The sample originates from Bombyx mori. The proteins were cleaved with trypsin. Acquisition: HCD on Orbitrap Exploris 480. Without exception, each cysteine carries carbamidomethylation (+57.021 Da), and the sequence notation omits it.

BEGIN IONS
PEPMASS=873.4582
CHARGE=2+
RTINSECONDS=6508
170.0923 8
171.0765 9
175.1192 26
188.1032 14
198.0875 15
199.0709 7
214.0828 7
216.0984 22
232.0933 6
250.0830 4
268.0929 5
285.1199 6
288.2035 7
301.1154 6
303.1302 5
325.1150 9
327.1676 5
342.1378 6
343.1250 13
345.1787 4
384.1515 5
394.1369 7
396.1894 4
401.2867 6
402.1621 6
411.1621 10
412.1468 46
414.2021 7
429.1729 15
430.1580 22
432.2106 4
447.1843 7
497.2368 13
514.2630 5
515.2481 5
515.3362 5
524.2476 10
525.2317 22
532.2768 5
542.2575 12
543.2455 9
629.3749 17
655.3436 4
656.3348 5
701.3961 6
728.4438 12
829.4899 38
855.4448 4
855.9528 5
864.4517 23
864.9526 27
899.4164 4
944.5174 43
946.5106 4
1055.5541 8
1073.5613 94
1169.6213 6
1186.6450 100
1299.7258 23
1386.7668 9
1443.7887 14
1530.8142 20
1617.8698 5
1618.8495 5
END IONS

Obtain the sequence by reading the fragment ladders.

The 2+ precursor at m/z 873.4582 corresponds to a neutral mass of 1744.902 Da.

y series, read from the C-terminus, starting from water plus a proton (19.018):
y1 175.1192: +156.1014 = R
y2 288.2035: +113.0843 = L/I
y3 401.2867: +113.0832 = L/I
y4 515.3362: +114.0495 = N
y5 629.3749: +114.0387 = N
y6 728.4438: +99.0689 = V
y7 829.4899: +101.0461 = T
y8 944.5174: +115.0275 = D
y9 1073.5613: +129.0439 = E
y10 1186.6450: +113.0837 = L/I
y11 1299.7258: +113.0808 = L/I
y12 1386.7668: +87.0410 = S
y13 1443.7887: +57.0219 = G
y14 1530.8142: +87.0255 = S
Mass difference, last y ion to MH+: 215.09 = possibly N + T, or Q + S

The b ions, taken from the N-terminus, build up from a proton (1.007):
b2 216.0984: +215.0911 = possibly N + T, or Q + S
b3 303.1302: +87.0318 = S
b5 447.1843: +144.0541 = possibly G + S

So far the sequence reads [215.0911 Da]SGSLLEDTVNNLLR, with masses in place of the unread parts. I and L are not distinguished.

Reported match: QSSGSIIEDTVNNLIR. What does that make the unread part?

215.0911 = QS (calculated 215.091)
Peptide mass: 1744.896 Da (calculated).

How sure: 99%
Explained peaks: 175.12 = y1, 288.20 = y2, 401.29 = y3, 515.34 = y4, 629.37 = y5, 728.44 = y6, 829.49 = y7, 944.52 = y8, 1073.56 = y9, 1186.65 = y10, 1299.73 = y11, 1386.77 = y12, 1443.79 = y13, 1530.81 = y14, 216.10 = b2, 303.13 = b3, 447.18 = b5, 1055.55 = y9-H2O, 1169.62 = y10-NH3, 198.09 = b2-H2O, 199.07 = b2-NH3, 285.12 = b3-H2O, 342.14 = b4-H2O, 343.13 = b4-NH3, 429.17 = b5-H2O, 430.16 = b5-NH3, 542.26 = b6-H2O, 543.25 = b6-NH3, 655.34 = b7-H2O, 899.42 = b9-H2O, 188.10 = a2, 864.45 = parent-H2O 2+, 214.08 = internal SSG-H2O, 232.09 = internal SSG, 345.18 = internal SGSI, 864.95 = parent-H2O 2+ isotope